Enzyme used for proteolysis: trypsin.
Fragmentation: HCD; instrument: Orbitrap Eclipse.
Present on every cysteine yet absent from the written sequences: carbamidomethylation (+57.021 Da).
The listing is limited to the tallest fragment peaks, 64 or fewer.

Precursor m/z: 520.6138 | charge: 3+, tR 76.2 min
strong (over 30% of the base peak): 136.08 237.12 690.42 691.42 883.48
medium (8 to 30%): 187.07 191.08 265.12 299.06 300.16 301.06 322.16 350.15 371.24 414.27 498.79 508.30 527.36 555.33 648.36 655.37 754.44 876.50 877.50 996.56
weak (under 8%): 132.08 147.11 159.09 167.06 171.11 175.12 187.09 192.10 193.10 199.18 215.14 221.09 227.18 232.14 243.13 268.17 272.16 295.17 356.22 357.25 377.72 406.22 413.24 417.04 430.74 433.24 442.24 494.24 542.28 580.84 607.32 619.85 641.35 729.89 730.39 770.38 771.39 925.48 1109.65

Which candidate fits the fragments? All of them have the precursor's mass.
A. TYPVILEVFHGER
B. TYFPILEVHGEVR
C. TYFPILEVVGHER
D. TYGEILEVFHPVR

Candidate D. Matched b and y ions per candidate: 4 for A, 4 for B, 4 for C and 16 for D.

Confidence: 99%
Peak identities: 136.08: immonium Y | 175.12: y_1 | 187.07: internal GE | 193.10: internal YG-CO | 199.18: internal IL-CO | 215.14: internal EI-CO | 221.09: internal YG | 227.18: internal IL | 237.12: a_2 | 243.13: internal EI | 265.12: b_2 | 300.16: internal GEI | 356.22: internal EIL | 371.24: y_3 | 377.72: y_6++ | 413.24: internal GEIL | 433.24: y_7-H2O++ | 442.24: y_7++ | 498.79: y_8++ | 508.30: y_4 | 555.33: y_9++ | 619.85: y_10++ | 648.36: y_11++ | 655.37: y_5 | 729.89: y_12++ | 730.39: y_12++ M+1 | 754.44: y_6 | 883.48: y_7 | 996.56: y_8 | 1109.65: y_9
Likely co-fragmented peptide: YWYLGPLK (2+), giving 147.11: y_1 | 350.15: b_2 | 357.25: y_3 | 414.27: y_4 | 527.36: y_5 | 690.42: y_6 | 876.50: y_7